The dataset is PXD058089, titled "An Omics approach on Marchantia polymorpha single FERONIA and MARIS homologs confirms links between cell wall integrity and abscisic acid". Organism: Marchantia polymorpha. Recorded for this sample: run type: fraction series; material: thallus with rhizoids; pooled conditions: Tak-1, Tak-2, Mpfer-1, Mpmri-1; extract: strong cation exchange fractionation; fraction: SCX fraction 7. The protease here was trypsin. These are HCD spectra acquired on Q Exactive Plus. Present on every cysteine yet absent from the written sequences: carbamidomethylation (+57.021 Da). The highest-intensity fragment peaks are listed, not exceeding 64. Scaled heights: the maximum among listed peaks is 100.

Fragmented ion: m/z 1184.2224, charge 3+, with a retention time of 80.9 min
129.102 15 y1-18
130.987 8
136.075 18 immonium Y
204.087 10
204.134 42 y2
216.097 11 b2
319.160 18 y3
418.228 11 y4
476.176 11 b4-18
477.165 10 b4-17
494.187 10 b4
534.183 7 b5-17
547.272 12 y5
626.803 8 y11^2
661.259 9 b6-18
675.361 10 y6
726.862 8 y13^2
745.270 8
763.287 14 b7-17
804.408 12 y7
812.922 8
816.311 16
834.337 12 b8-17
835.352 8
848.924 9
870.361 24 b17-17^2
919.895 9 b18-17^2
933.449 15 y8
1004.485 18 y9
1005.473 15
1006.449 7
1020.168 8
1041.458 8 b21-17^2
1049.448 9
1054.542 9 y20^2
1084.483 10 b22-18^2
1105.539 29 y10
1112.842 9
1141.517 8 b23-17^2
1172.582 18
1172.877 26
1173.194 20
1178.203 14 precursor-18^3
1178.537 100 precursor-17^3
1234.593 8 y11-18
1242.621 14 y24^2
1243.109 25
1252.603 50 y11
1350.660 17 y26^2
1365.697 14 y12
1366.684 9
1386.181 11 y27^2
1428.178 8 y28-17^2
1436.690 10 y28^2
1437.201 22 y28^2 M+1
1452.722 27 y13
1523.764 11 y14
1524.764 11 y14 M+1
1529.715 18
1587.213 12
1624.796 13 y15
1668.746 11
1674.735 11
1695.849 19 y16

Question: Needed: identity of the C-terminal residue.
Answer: The residue is lysine (K).

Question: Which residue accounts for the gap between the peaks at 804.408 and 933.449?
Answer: With a residue mass of 129.043, glutamate (E) matches the gap of 129.041.

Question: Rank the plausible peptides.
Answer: QSYDGQTASEGGFDKNAVATASIFTAEEKEVN[+0.9840]GK
Chance of being right: 99%

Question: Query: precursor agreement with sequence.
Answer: From the calculated m/z, 1184.2201, an error of +2.0 ppm follows.

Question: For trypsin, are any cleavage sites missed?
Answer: The enzyme failed to cut after K15 and K29, giving a count of 2.

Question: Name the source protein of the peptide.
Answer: 23 kDa subunit of oxygen evolving system of photosystem II (AXG93_509s1060, A0A176W9F6), residues 312 to 345 (not unique: other genes encoding it, 1).